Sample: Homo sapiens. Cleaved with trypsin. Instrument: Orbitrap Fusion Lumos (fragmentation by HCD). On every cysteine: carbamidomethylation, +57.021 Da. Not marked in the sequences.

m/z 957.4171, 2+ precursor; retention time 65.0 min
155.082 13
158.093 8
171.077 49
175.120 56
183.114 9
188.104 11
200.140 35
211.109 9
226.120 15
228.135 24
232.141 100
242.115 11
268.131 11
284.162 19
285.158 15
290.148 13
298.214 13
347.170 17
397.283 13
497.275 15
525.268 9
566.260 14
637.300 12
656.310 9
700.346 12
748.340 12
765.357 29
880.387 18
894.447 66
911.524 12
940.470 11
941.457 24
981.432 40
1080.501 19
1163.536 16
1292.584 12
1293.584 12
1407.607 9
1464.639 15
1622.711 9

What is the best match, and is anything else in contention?
NLGTGDEM[+15.9949]VTDQAFEDR
Assignment confidence: near certain

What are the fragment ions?
175.120 (y_1), 290.148 (y_2), 566.260 (y_4), 637.300 (y_5), 765.357 (y_6), 880.387 (y_7), 981.432 (y_8), 1080.501 (y_9), 228.135 (b_2), 285.158 (b_3), 158.093 (y_1-NH3), 1163.536 (y_10-CH4SO), 1292.584 (y_11-CH4SO), 1407.607 (y_12-CH4SO), 1464.639 (y_13-CH4SO), 1622.711 (y_15-CH4SO), 211.109 (b_2-NH3), 268.131 (b_3-NH3), 200.140 (a_2), 1293.584 (y_11-CH4SO isotope)

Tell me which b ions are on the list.
b2 and b3.

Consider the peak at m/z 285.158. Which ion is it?
The annotation at m/z 285.158 is b_3, which stands for the first 3 residues (NLG), charge 1+.